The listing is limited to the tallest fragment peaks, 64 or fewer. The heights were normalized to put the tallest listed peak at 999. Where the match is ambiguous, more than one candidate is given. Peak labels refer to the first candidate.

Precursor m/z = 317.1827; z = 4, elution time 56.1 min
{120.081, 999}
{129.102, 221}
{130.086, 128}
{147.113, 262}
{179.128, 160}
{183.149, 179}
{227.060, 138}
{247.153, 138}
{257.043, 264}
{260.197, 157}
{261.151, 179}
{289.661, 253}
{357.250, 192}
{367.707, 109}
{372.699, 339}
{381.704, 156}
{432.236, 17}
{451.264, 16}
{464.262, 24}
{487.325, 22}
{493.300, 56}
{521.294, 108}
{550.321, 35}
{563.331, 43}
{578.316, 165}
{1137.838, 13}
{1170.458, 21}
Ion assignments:
| m/z | ion |
|---|---|
| 147.113 | y_1 |
| 260.197 | y_2 |
| 357.250 | y_3 |
| 179.128 | y_3++ |
| 521.294 | b_5 |
| 261.151 | b_5++ |
| 578.316 | b_6 |
| 289.661 | b_6++ |
| 381.704 | b_8++ |
| 129.102 | y_1-H2O |
| 130.086 | y_1-NH3 |
| 372.699 | b_8-H2O++ |
| 493.300 | a_5 |
| 550.321 | a_6 |
| 120.081 | Imm-F |
Call: RLGGHGPSFPLK - 0.99
Modifications: none
Error: -1.8 ppm
Cleavages seen: 6 of 11
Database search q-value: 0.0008
Protein: X-ray repair cross-complementing protein 5 (XRCC5, P13010)
Residues: 184-195
Order taken from the database: R1-H5, P7-S8

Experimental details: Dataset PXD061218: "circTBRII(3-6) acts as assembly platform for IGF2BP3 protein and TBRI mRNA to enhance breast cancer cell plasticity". Species: Homo sapiens. Conditions of this sample: strain: MDA-MB-231; material: cell lysate; extract: RNA pull-down with biotinylated antisense probe, on-bead tryptic digest. For digestion, trypsin was used. Spectra were acquired by HCD fragmentation; the instrument was Orbitrap Exploris 480.